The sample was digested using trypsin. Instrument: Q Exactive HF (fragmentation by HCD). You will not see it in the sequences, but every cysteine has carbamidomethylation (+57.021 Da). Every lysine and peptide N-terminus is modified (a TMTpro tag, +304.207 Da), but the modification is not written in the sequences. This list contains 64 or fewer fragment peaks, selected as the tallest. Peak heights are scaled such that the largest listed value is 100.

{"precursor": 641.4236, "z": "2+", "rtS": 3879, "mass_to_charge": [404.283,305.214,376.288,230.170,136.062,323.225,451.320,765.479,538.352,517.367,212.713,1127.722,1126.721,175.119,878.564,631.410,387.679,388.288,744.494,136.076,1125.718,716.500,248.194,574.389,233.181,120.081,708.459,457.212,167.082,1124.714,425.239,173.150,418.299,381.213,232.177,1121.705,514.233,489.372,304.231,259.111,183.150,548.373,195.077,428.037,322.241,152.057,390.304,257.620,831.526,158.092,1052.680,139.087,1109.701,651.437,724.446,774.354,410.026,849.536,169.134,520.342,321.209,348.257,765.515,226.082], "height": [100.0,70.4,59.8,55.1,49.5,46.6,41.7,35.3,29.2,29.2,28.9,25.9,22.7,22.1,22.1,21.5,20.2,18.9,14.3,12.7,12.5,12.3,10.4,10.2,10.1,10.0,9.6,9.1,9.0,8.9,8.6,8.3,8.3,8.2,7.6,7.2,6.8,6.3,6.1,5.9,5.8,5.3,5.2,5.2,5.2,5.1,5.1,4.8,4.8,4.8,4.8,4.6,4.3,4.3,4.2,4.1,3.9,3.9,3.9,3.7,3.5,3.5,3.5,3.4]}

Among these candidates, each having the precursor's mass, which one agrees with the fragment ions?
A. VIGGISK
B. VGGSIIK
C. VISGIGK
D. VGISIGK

Chosen: A (VIGGISK).

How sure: firm
Annotation:
* 451.320 = y1
* 538.352 = y2
* 651.437 = y3
* 708.459 = y4
* 765.479 = y5
* 878.564 = y6
* 404.283 = b1
* 517.367 = b2
* 574.389 = b3
* 631.410 = b4
* 744.494 = b5
* 831.526 = b6
* 520.342 = y2-18
* 376.288 = a1
* 489.372 = a2
* 716.500 = a5
* 305.214 = tag ion